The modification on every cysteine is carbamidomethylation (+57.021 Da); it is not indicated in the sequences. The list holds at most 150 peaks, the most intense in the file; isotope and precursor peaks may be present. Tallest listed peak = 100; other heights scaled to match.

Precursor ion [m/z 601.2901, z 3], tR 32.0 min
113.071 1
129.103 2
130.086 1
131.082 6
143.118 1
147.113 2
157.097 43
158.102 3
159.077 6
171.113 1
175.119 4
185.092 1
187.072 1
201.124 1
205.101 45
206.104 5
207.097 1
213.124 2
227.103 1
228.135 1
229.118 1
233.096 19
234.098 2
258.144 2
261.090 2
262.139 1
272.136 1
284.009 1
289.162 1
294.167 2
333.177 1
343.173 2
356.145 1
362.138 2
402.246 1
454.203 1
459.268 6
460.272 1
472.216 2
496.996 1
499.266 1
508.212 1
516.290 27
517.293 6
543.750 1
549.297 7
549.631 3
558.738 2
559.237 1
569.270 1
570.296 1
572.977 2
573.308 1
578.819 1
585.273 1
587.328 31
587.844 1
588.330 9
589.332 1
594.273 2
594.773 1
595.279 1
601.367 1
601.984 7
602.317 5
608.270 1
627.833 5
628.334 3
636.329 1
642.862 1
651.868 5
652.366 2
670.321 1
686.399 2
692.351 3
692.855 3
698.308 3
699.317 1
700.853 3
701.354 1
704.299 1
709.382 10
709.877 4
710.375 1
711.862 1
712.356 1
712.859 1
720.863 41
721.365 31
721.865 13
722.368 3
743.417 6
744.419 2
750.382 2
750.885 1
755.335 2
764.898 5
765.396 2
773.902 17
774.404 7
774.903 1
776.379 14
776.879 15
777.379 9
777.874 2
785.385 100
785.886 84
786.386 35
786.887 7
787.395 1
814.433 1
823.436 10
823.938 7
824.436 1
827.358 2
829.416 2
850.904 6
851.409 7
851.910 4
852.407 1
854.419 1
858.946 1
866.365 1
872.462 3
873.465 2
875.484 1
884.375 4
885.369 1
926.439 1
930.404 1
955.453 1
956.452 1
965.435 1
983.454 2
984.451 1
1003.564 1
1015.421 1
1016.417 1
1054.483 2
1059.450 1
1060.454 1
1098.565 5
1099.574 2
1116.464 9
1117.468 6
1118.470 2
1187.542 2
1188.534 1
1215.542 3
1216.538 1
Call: TMEGERPEEGVAGGLNR
Est. probability: 0.99
Elemental formula: C72H120N24O28S | Bonds covered: 15 of 16 | Neutral mass: 1800.848 Da
Fragment ions: 785.385 y15^2, 785.886 y15^2 M+1, 205.101 a2, 157.097 int(GV), 720.863 y14^2, 786.386 y15^2 M+2, 721.365 y14^2 M+1, 587.328 y6, 516.290 y5, 233.096 b2, 776.879 y15-H2O^2 M+1, 776.379 y15-H2O^2, 721.865 y14^2 M+2, 588.330 y6 M+1, 1116.464 b10, 777.379 y15-H2O^2 M+2, 786.887 y15^2 M+3, 851.409 y16^2 M+1, 1117.468 b10 M+1, 850.904 y16^2, 459.268 y4, 517.293 y5 M+1, 743.417 y8, 159.077 int(EG-CO), 1098.565 y11, 627.833 y12^2, 206.104 a2 M+1, 175.119 y1, 851.910 y16^2 M+2, 628.334 y12^2 M+1, 872.462 y9, 158.102 int(GV) M+1, 722.368 y14^2 M+3, 692.855 y13^2 M+1, 692.351 y13^2, 1215.542 b11, 777.874 y15-H2O^2 M+3, 1099.574 y11 M+1, 472.216 int(EGER), 744.419 y8 M+1, 362.138 b3, 129.103 int(GV-CO), 234.098 b2 M+1, 261.090 int(ME), 686.399 y7, 294.167 y6^2, 1118.470 b10 M+2, 558.738 b10^2, 1187.542 a11, 343.173 int(GER), 873.465 y9 M+1, 272.136 y2-NH3, 704.299 b6, 289.162 y2, 712.356 y14-NH3^2, 460.272 y4 M+1, 852.407 y16^2 M+3, 187.072 int(EG), 227.103 int(PE), 402.246 y3, 930.404 b8, 171.113 int(VA), 1216.538 b11 M+1, 143.118 int(VA-CO), 1059.450 b9, 608.270 b11^2, 589.332 y6 M+2, 559.237 b10^2 M+1, 711.862 y14-H2O^2, 228.135 int(LN), 1060.454 b9 M+1, 570.296 y6-NH3, 499.266 y5-NH3, 712.859 y14-NH3^2 M+1, 356.145 int(PEE)

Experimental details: Sample source (organism): Homo sapiens. The fragments were produced by HCD.